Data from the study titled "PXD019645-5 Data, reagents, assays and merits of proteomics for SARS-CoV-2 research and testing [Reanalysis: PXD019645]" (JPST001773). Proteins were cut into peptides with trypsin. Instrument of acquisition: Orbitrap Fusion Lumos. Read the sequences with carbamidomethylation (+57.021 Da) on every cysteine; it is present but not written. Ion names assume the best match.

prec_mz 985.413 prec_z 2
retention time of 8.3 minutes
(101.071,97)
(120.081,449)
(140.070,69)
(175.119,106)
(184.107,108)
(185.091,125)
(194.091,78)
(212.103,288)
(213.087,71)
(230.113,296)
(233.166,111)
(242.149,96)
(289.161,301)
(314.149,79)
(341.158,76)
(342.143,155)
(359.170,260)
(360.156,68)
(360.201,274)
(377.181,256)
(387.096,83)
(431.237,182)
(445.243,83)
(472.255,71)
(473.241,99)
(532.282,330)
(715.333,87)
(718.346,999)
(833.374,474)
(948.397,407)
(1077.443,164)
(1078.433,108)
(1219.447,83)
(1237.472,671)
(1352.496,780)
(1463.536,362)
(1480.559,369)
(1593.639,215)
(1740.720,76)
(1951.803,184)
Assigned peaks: 175.119 y1+; 289.161 y3+; 360.201 y4+; 431.237 y5+; 532.282 y6+; 718.346 y8+; 833.374 y9+; 948.397 y10+; 1077.443 y11+; 1237.472 y12+; 1352.496 y13+; 1480.559 y14+; 1593.639 y15+; 1740.720 y16+; 230.113 b2+; 377.181 b3+; 1463.536 y14-NH3+; 212.103 b2-H2O+; 213.087 b2-NH3+; 359.170 b3-H2O+; 360.156 b3-NH3+; 472.255 b4-H2O+; 473.241 b4-NH3+; 715.333 b6-H2O+; 101.071 a1+; 242.149 internal-LQ; 120.081 imm(F)
Sequences that fit:
1) QTFLQDCEDDGETAAGGR (99%)
PTMs: only the fixed ones; Chemical formula: C78H120N24O34S; Monoisotopic mass: 1968.8119 Da; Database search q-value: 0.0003; Neutral mass: 1968.811 Da; Residues the ladder does not order: Q1-T2, G11-E12